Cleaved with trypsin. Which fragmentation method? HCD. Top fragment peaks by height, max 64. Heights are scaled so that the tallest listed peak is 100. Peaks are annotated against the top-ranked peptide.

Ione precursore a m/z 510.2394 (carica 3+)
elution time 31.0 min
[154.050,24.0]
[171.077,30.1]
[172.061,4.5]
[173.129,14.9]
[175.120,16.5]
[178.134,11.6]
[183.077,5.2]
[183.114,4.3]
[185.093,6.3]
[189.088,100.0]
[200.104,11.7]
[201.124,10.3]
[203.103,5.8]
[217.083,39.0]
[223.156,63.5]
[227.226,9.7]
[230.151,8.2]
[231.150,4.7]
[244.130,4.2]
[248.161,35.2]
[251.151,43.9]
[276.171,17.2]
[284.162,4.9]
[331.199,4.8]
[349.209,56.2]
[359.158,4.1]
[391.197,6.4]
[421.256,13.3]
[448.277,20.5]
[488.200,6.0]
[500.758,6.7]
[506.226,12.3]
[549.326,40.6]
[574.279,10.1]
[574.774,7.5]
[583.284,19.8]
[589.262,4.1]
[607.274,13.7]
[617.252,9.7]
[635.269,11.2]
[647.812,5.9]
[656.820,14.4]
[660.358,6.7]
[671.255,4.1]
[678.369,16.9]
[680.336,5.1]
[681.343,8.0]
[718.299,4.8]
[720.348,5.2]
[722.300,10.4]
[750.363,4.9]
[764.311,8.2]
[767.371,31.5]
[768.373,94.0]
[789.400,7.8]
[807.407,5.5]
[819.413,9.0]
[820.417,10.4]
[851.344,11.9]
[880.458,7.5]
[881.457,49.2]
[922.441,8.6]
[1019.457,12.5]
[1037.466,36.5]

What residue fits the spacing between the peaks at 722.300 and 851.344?
The gap equals 129.044 and corresponds to glutamate (E), which has a residue mass of 129.043.

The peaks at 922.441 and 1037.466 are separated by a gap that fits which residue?
It works out to 115.025, which fits aspartate (D) (residue mass 115.027).

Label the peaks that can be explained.
y2 +TK 248.16, y3 +T 349.21, y4 +V 448.28, y5 +T 549.33, y6 +E 678.37, y7 +E 807.41, y8 +D 922.44, y9 +D 1037.47, y10 2+ +K 583.28, y11 2+ +F 656.82, b2 +SE 217.08, b5 +FKD 607.27, b6 +D 722.30, b7 +E 851.34, y2-H2O 230.15, y3-H2O 331.20, y6-H2O 660.36, y7-H2O 789.40, y9-H2O 1019.46, y10-H2O 2+ 574.28, y10-NH3 2+ 574.77, y11-H2O 2+ 647.81, b5-H2O 589.26, a2 189.09, int TV-CO 173.13, int TV-H2O 183.11, int TT-H2O 185.09, int TV 201.12, int TT 203.10, int KD 244.13, int FK 276.17, int KDD 359.16, int FKD 391.20, int KDDE 488.20, int FKDD 506.23

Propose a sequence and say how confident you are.
SEFKDDEETVTTK, probability 99%
Probable second peptide in the scan: HLSSGDFVR [z=2] - y1 175.12, b2 251.15, y3 421.26, y6 680.34, y7 767.37, y8 880.46